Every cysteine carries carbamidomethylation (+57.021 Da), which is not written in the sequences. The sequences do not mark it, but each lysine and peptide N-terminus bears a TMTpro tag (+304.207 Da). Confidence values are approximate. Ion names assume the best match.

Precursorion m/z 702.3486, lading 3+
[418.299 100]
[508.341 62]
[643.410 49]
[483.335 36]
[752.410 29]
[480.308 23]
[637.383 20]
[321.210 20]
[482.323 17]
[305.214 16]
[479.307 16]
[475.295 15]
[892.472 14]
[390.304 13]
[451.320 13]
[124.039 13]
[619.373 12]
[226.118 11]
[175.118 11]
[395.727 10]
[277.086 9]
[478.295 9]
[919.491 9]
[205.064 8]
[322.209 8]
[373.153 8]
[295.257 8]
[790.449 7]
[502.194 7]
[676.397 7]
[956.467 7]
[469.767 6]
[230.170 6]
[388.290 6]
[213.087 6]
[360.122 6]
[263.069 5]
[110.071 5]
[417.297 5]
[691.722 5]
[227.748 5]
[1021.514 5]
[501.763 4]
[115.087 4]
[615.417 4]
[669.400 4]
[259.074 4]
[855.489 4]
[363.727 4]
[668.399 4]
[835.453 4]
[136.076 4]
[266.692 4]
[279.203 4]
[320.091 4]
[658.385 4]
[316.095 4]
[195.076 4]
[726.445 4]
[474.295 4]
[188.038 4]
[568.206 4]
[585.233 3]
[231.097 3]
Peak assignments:
m/z 451.32: y1
m/z 508.34: y2
m/z 637.38: y3
m/z 752.41: y4
m/z 956.47: y6
m/z 418.30: b1
m/z 643.41: b3
m/z 790.45: b4
m/z 919.49: b5
m/z 619.37: y3-18
m/z 835.45: y5-64
m/z 892.47: y6-64
m/z 1021.51: y7-64
m/z 726.45: b4-64
m/z 855.49: b5-64
m/z 390.30: a1
m/z 615.42: a3
m/z 205.06: internal-GM(+15.99)
m/z 213.09: internal-ET-18
m/z 226.12: internal-PQ
m/z 231.10: internal-ET
m/z 259.07: internal-M(+15.99)E-18
m/z 263.07: internal-M(+15.99)D
m/z 277.09: internal-M(+15.99)E
m/z 320.09: internal-GM(+15.99)D
m/z 373.15: internal-PQM(+15.99)
m/z 502.19: internal-PQM(+15.99)E
m/z 305.21: intact tag
Top candidate: LPQM(+15.99)ETEGM(+15.99)DEGK
Estimated probability: 99%
PTMs: oxidation on M4 and oxidation on M9 | Precursor error: -3.5 ppm | Explained intensity: 60% | Bond coverage: 9 of 12 | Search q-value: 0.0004 | Protein: E3 ubiquitin-protein ligase UBR4 (UBR4, Q5T4S7) | Species: Homo sapiens

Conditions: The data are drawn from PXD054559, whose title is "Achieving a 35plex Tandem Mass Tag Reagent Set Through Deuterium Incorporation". Derived from Homo sapiens. Proteolysis was carried out with trypsin. Fragmentation technique: HCD.